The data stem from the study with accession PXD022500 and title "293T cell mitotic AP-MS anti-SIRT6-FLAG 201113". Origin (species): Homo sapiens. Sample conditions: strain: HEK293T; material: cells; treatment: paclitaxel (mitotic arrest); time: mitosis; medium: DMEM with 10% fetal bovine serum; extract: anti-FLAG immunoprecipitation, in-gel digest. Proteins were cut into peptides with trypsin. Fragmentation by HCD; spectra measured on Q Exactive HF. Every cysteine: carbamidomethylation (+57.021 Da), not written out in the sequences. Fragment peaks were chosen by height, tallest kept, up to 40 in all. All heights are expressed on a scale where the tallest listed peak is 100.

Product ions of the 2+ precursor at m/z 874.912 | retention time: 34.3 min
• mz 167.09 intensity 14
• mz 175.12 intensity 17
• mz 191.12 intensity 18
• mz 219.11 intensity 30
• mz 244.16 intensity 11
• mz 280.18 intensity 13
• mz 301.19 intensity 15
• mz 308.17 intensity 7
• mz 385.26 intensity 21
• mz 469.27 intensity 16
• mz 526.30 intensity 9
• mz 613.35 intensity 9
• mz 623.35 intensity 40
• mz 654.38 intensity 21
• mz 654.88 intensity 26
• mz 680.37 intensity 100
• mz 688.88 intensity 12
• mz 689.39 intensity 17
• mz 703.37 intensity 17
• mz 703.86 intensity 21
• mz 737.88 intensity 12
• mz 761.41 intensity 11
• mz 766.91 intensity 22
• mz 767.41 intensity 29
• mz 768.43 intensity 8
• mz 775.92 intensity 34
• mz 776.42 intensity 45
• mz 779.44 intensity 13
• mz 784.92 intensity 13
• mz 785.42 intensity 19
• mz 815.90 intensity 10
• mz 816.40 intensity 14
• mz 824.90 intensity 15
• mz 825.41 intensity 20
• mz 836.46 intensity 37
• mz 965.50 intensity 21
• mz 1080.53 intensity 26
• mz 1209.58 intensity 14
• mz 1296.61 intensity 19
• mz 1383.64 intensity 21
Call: FAFSSEDEGVGPGPAGPK (prob. 99%)
PTMs: none; Molecular formula: C78H113N19O27; Theoretical neutral mass: 1747.8053 Da; Intensity explained: 47%; Organism: Homo sapiens; Measured neutral mass: 1747.809 Da
Peak annotations: 191.12 a2, 219.11 b2, 244.16 y2, 301.19 y3, 469.27 y5, 526.30 y6, 623.35 y7, 680.37 y8, 779.44 y9, 836.46 y10, 965.50 y11, 1080.53 y12, 1209.58 y13, 1296.61 y14, 1383.64 y15